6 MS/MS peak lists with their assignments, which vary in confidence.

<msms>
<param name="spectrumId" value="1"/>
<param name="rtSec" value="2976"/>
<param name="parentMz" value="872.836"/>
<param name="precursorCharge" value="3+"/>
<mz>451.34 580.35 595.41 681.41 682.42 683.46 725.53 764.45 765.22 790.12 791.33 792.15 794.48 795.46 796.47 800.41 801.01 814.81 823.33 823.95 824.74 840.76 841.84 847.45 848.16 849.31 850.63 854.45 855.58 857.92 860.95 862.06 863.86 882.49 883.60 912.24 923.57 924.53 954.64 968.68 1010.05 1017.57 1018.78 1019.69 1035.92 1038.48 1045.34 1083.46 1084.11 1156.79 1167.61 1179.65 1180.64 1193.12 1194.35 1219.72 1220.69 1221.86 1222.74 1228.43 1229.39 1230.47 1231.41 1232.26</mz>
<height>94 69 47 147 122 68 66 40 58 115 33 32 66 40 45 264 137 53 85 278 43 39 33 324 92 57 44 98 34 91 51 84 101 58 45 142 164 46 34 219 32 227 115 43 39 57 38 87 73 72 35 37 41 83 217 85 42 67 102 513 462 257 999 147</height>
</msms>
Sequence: K(tmtpro)IEQVDK(tmtpro)EDEITEK(tmtpro)
Estimated confidence: tentative, 50%
Other contenders: (tmtpro)-KIEQVDK(tmtpro)EDEITEK(tmtpro) (tentative, 50%)
Taxon: Homo sapiens
Fragment assignments (best match):
m/z 451.34: y1
m/z 580.35: y2
m/z 681.41: y3
m/z 794.48: y4
m/z 923.57: y5
m/z 1038.48: y6
m/z 1167.61: y7
m/z 800.41: y8^2
m/z 857.92: y9^2
m/z 1017.57: b6
m/z 725.53: b7^2
m/z 790.12: b8^2
m/z 847.45: b9^2
m/z 912.24: b10^2
m/z 968.68: b11^2
m/z 1083.46: b13^2 or y13-H2O^2
m/z 795.46: y4 iso1
m/z 924.53: y5 iso1

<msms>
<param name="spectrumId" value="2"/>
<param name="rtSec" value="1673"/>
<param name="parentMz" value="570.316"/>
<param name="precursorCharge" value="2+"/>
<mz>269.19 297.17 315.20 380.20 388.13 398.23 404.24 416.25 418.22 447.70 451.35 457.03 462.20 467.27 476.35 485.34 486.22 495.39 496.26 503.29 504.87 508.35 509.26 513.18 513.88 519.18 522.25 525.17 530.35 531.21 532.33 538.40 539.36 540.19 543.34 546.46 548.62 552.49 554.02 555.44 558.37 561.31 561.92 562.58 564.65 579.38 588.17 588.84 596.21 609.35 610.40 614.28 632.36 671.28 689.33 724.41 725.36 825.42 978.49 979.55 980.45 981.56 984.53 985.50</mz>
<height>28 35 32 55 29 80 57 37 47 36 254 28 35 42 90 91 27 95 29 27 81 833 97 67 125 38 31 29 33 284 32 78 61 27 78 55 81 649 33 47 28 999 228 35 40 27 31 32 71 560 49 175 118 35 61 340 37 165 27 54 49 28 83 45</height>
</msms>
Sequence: IGGSTDTGK(tmtpro)
Estimated confidence: confident, 99%
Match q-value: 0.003 | Taxon: Homo sapiens
Fragment assignments:
m/z 451.35: y1
m/z 508.35: y2
m/z 609.35: y3
m/z 724.41: y4
m/z 825.42: y5
m/z 485.34: y7^2
m/z 513.88: y8^2
m/z 315.20: b4
m/z 416.25: b5
m/z 531.21: b6
m/z 632.36: b7
m/z 689.33: b8
m/z 476.35: y7-H2O^2
m/z 504.87: y8-H2O^2
m/z 297.17: b4-H2O
m/z 398.23: b5-H2O
m/z 513.18: b6-H2O
m/z 614.28: b7-H2O
m/z 671.28: b8-H2O
m/z 503.29: a6
m/z 561.31: parent-H2O^2
m/z 509.26: y2 iso1
m/z 532.33: b6 iso1
m/z 610.40: y3 iso1
m/z 725.36: y4 iso1

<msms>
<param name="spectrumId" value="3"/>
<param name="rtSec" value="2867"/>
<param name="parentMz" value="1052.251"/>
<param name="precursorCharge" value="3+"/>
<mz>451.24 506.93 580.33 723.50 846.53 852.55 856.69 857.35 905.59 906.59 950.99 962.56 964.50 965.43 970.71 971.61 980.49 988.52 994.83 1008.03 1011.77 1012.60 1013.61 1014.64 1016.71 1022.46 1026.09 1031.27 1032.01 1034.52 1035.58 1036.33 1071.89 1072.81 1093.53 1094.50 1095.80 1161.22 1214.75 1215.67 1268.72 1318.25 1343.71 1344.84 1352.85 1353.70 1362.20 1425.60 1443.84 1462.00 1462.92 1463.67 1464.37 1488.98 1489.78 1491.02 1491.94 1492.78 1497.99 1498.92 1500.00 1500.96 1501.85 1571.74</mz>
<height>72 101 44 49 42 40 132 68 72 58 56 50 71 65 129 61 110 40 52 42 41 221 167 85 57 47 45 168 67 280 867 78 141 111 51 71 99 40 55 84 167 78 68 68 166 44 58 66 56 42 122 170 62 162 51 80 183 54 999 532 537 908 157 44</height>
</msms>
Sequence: (tmtpro)-SQVSEEEGK(tmtpro)EVESDK(tmtpro)EK(tmtpro) as its M+1 isotope
Estimated confidence: confident, 98%
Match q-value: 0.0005 | Taxon: Homo sapiens
Fragment assignments:
m/z 451.24: y1
m/z 580.33: y2
m/z 1012.60: y3
m/z 506.93: y3^2
m/z 1214.75: y5
m/z 1571.74: y8
m/z 1031.27: y10^2
m/z 1095.80: y11^2
m/z 964.50: b6
m/z 1093.53: b7
m/z 856.69: b10^2
m/z 970.71: b12^2
m/z 1071.89: b14^2
m/z 1215.67: y13-H2O^2
m/z 1013.61: y3 iso1

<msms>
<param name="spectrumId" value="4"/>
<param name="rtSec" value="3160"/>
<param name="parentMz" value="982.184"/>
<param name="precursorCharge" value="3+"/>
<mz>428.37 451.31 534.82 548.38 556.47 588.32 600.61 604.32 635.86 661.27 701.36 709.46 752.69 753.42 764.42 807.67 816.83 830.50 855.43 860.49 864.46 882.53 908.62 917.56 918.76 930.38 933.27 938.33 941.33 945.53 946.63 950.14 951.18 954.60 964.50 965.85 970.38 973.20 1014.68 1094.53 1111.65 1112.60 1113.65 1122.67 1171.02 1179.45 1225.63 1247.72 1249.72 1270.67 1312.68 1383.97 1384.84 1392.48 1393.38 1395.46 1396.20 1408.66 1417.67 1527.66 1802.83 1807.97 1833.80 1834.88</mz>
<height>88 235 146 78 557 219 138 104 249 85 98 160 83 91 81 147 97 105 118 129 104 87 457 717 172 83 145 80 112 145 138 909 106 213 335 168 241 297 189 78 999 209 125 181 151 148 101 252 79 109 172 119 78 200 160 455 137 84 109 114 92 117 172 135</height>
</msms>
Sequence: (tmtpro)-AVEGGHVNMAFSQSNPPSELHK(tmtpro)
Estimated confidence: confident, 99%
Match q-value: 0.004 | Taxon: Homo sapiens
Fragment assignments:
m/z 451.31: y1
m/z 588.32: y2
m/z 701.36: y3
m/z 830.50: y4
m/z 917.56: y5
m/z 1111.65: y7
m/z 556.47: y7^2
m/z 1225.63: y8
m/z 1312.68: y9
m/z 1527.66: y11
m/z 764.42: y11^2
m/z 1171.02: y19^2
m/z 604.32: b3
m/z 661.27: b4
m/z 855.43: b6
m/z 428.37: b6^2
m/z 954.60: b7
m/z 534.82: b8^2
m/z 600.61: b9^2
m/z 1270.67: b10
m/z 635.86: b10^2
m/z 1417.67: b11
m/z 709.46: b11^2
m/z 816.83: b13^2
m/z 860.49: b14^2
m/z 1833.80: b15
m/z 965.85: b16^2
m/z 1122.67: b19^2
m/z 1179.45: b20^2
m/z 1247.72: b21^2
m/z 1094.53: y7-NH3
m/z 864.46: y13-H2O^2
m/z 908.62: b15-H2O^2
m/z 1014.68: y6 or b17^2
m/z 918.76: y5 iso1
m/z 1112.60: y7 iso1
m/z 1834.88: b15 iso1

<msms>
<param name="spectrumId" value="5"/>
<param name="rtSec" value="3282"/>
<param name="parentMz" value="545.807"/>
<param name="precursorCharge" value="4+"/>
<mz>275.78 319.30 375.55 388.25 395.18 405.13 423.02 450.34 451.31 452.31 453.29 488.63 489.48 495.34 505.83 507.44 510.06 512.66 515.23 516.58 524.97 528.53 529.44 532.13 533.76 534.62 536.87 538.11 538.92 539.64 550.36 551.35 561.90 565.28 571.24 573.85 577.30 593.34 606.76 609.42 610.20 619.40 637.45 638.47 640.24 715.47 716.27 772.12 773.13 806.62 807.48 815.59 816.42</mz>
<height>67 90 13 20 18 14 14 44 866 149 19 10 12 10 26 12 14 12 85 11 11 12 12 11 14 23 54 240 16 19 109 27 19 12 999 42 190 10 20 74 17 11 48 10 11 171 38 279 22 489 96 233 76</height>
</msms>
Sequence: (tmtpro)-GSEVGFHGAAPDISVK(tmtpro) as its M+1 isotope
Estimated confidence: confident, 99%
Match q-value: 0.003 | Taxon: Homo sapiens
Fragment assignments:
m/z 451.31: y1
m/z 550.36: y2
m/z 275.78: y2^2
m/z 637.45: y3
m/z 319.30: y3^2
m/z 606.76: y15^3
m/z 538.11: b8^2
m/z 573.85: b9^2
m/z 609.42: b10^2
m/z 715.47: b12^2
m/z 772.12: b13^2
m/z 815.59: b14^2
m/z 806.62: b14-H2O^2
m/z 452.31: y1 iso1
m/z 551.35: y2 iso1
m/z 638.47: y3 iso1

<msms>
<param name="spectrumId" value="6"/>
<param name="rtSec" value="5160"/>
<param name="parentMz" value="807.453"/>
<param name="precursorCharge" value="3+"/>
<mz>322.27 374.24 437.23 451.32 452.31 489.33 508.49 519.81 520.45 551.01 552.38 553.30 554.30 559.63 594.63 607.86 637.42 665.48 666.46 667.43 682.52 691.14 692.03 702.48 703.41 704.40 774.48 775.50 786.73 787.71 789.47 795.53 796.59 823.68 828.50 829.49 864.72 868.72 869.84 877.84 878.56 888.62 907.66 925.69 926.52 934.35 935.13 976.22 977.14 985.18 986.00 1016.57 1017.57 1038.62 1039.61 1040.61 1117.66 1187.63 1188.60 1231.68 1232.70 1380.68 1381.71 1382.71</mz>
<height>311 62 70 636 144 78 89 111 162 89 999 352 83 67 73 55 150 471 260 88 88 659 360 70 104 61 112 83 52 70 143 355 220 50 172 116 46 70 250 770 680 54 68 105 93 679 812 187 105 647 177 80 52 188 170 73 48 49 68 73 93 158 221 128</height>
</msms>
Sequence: (tmtpro)-AITIANQTNC(mmts)PLYITK(tmtpro) as its M+2 isotope
Estimated confidence: tentative, 60%
Other contenders: (tmtpro)-AITIANQTN(deam)C(mmts)PLYITK(tmtpro) as its M+1 isotope (doubtful, 35%)
Taxon: Homo sapiens
Fragment assignments (best match):
m/z 451.32: y1
m/z 552.38: y2
m/z 665.48: y3
m/z 828.50: y4
m/z 1038.62: y6
m/z 519.81: y6^2
m/z 1187.63: y7
m/z 489.33: b2
m/z 703.41: b4
m/z 774.48: b5
m/z 888.62: b6
m/z 1016.57: b7
m/z 1117.66: b8
m/z 1231.68: b9
m/z 1380.68: b10
m/z 691.14: b10^2
m/z 877.84: b13^2
m/z 934.35: b14^2
m/z 452.31: y1 iso1
m/z 553.30: y2 iso1
m/z 666.46: y3 iso1
m/z 704.40: b4 iso1
m/z 829.49: y4 iso1
m/z 1017.57: b7 iso1

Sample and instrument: Species of origin: Homo sapiens. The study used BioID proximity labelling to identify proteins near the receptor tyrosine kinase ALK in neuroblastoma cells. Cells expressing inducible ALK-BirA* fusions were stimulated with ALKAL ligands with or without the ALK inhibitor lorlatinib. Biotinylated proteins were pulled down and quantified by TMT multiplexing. Streptavidin pull-down of biotinylated proteins, on-bead LysC/trypsin digestion, TMTpro 16-plex labelling, high-pH reversed-phase fractionation into 5 fractions; nanoLC C18 on Orbitrap Fusion Lumos, SPS-MS3 reporter quantitation. Sample details: strain: neuroblastoma cell line expressing inducible ALK-BirA*; material: cells; extract: streptavidin pull-down of biotinylated proteins. Peptides were produced with trypsin as the protease. Run on Orbitrap Fusion Lumos, fragmented with CID. MS2 resolution: low (0.5 m/z tolerance).